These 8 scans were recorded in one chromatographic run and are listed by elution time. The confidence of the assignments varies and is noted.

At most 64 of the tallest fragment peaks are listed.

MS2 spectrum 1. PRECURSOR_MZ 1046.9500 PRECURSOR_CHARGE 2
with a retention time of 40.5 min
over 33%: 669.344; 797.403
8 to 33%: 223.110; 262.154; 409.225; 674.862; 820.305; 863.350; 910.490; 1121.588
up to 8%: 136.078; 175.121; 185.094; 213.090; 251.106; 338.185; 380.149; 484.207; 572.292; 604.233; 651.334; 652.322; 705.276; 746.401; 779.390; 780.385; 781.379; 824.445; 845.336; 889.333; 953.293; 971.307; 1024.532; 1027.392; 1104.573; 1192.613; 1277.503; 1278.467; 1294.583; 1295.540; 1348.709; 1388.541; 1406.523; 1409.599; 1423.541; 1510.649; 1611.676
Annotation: y5 669.344; y6 797.403; y9 1121.588; y3 409.225; y2 262.154; y7 910.490; y1 175.121; y6-H2O 779.390; y4 572.292; immonium Y 136.078; y5-NH3 652.322; y8 1024.532; y5-H2O 651.334
Matches:
1. (ac)-YEC(cam)TTDC(cam)PNLQPYFSR | firm, 99%
Matched intensity: 59% | Organism: Homo sapiens

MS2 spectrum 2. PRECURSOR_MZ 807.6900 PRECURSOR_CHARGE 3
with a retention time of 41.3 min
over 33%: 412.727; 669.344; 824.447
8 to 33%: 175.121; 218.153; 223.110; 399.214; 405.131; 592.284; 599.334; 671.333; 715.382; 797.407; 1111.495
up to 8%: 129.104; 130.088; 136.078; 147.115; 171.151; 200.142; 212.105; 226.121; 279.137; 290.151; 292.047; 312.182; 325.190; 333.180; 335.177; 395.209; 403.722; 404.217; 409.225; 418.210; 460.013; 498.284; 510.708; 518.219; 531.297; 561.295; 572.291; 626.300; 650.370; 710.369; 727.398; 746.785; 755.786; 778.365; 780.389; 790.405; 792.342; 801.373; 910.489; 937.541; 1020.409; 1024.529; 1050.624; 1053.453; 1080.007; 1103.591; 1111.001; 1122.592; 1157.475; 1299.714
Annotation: y5 669.344; b5 592.284; y1 175.121; y6 797.407; y7 910.489; y3 409.225; prec-H2O+++ 801.373; y8 1024.529; y5++ 335.177; y6-NH3 780.389; y9++ 561.295; immonium Y 136.078; b18++ 1080.007; y9-H2O 1103.591; y4 572.291; int PNL 325.190
Matches:
1. QGRSYETTTDC(cam)PNLQPYFSR as its M+1 isotope | good, 85%
2. something unlisted | speculative, 15%
Matched intensity: 30% | Organism: Homo sapiens

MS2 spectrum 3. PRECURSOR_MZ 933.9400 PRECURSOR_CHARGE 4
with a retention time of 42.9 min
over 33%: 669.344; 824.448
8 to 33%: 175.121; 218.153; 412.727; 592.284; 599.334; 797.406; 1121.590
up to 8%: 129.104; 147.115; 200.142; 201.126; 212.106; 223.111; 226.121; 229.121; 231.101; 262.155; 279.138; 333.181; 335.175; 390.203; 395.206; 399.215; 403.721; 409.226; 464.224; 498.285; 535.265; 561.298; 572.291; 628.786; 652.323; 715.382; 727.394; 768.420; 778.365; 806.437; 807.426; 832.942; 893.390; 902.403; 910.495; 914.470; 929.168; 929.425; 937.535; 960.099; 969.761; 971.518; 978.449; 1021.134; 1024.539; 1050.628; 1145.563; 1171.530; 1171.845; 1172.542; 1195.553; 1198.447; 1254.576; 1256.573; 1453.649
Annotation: y5 669.344; y9 1121.590; y6 797.406; y1 175.121; y8 1024.539; y7 910.495; y3 409.226; y9++ 561.298; y2 262.155; y5++ 335.175; y4 572.291; y6-H2O++ 390.203; y5-NH3 652.323
Matches:
1. (ac)-KITFYEDRAFQGRSYETTTDC(cam)PNLQPYFSR | good, 90%
Matched intensity: 30% | Organism: Homo sapiens

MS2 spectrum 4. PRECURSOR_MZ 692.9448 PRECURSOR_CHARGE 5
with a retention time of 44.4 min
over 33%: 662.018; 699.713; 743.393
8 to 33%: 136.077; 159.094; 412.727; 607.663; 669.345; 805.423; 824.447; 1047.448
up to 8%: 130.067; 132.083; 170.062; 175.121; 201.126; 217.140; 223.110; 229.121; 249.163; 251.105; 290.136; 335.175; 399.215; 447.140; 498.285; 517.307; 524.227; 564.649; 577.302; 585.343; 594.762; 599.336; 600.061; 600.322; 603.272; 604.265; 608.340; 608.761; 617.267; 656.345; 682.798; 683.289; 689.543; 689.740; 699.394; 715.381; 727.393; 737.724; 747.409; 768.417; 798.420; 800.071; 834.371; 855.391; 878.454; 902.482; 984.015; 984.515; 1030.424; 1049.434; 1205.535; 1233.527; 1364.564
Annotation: y16+++ 699.713; y17+++ 743.393; y15+++ 662.018; y18+++ 805.423; immonium W 159.094; y14+++ 607.663; immonium Y 136.077; y1 175.121; y12++ 768.417; y13+++ 564.649; y15-NH3++ isotope 984.515; prec-NH3^5 isotope 689.740; int VE 229.121; y14-NH3++ 902.482; int SI 201.126; y15-NH3++ 984.015; b11++ 682.798; prec-NH3^5 689.543; y8++ 517.307; b10-NH3++ 608.761
Matches:
1. (carb)-N(deam)SIRVESGC(cam)WMLYERPNYQGQQYLLRR | good, 90%
Matched intensity: 63% | Organism: Homo sapiens

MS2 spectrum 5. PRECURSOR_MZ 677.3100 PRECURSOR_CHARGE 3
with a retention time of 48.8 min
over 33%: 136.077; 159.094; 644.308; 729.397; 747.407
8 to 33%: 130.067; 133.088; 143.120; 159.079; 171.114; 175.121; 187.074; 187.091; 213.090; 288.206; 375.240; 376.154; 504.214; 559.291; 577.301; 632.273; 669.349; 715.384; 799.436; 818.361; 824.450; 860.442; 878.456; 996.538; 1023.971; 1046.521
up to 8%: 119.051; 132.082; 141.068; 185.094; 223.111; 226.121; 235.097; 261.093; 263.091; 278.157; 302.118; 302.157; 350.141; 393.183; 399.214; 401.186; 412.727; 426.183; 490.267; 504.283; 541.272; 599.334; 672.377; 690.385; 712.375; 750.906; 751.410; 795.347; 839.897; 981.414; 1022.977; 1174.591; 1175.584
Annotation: immonium Y 136.077; y7-H2O 729.397; immonium W 159.094; y7 747.407; y8-H2O 860.442; y5-H2O 559.291; y1 175.121; y5 577.301; int PD 213.090; y3 375.240; int GL-CO 143.120; int PDYQ 504.214; y2 288.206; y8 878.456; y9-H2O 1046.521; int YPD 376.154; int PDYQQ 632.273; int PDYQQW 818.361; int GL 171.114; y6-H2O 672.377; y6 690.385; int MGL 302.157; y10-H2O isotope 1175.584; y14-NH3++ 839.897; y4 490.267; y10-H2O 1174.591; int PD-CO 185.094
Matches:
1. (ac)-EYPDYQQWMGLSDSIR | firm, 99%
Matched intensity: 60%

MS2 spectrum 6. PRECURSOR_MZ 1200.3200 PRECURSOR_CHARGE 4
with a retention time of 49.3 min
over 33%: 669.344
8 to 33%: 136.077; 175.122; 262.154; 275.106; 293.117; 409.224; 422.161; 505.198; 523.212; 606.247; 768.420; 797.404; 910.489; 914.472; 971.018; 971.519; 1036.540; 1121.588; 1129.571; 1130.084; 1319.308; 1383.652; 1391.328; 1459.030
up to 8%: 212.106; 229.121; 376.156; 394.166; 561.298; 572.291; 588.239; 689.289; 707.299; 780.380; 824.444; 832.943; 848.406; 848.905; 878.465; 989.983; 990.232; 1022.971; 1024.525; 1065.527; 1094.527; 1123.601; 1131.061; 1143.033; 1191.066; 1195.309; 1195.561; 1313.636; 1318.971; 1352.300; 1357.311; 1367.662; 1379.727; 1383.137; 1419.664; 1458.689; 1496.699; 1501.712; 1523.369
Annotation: immonium Y 136.077; y14++ 914.472; y15++ isotope 971.519; y15++ 971.018; y16++ 1036.540; y1 175.122; y12++ 768.420; y17++ 1129.571; y13++ 832.943; b20++ 1191.066; y11 1379.727
Matches:
1. DC(cam)PNLQPYFSRC(cam)NSIRVESGC(cam)WMLYERPNYQGQQYLLR | tentative, 60%
2. something unlisted | tentative, 40%

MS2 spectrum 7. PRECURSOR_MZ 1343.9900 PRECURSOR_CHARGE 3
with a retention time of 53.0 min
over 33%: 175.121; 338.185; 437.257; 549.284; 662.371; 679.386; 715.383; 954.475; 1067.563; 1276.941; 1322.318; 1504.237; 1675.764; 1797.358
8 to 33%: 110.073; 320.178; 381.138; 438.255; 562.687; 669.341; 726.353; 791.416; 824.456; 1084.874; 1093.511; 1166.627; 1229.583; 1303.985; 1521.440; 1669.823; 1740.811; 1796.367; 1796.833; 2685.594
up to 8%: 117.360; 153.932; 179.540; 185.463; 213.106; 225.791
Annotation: y4 549.284; y2 338.185; int SLHV 437.257; y8 1067.563; y5 662.371; y1 175.121; y7 954.475; y6 791.416; immonium H 110.073; y9 1166.627
Matches:
1. (carb)-C(cam)PSIQDRFHLSEIRSLHVLEGC(cam)WVLYELPNYR | good, 90%
Matched intensity: 46% | Organism: Homo sapiens

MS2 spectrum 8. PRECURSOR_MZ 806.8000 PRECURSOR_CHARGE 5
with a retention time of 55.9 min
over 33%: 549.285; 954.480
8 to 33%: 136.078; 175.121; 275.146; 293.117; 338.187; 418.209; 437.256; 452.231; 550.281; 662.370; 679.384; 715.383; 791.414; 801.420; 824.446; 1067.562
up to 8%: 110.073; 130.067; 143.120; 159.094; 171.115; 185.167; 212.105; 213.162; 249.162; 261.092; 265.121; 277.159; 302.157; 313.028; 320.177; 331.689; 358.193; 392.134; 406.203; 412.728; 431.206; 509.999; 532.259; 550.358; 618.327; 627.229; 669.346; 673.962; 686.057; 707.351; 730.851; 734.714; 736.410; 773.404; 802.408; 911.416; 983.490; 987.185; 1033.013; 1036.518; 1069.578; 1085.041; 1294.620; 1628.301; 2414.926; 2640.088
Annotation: y4 549.285; y7 954.480; y6 791.414; y5 662.370; immonium Y 136.078; y2 338.187; y8 1067.562; int YE 293.117; y4++ 275.146; y1 175.121; int SLHV 437.256; y3 452.231; int LYE 406.203; immonium W 159.094; int LY-CO 249.162; immonium H 110.073; b16-NH3++ 983.490; int LY 277.159; int YE-CO 265.121; y4-NH3 532.259; y5++ 331.689; y2-H2O 320.177; y6-H2O 773.404; int VL 213.162; int VL-CO 185.167; int PN 212.105
Matches:
1. (carb)-C(cam)PSIQDRFHLSEIRSLHVLEGC(cam)WVLYELPNYR | good, 90%
Matched intensity: 66% | Organism: Homo sapiens

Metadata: Sample: Homo sapiens. These are HCD spectra.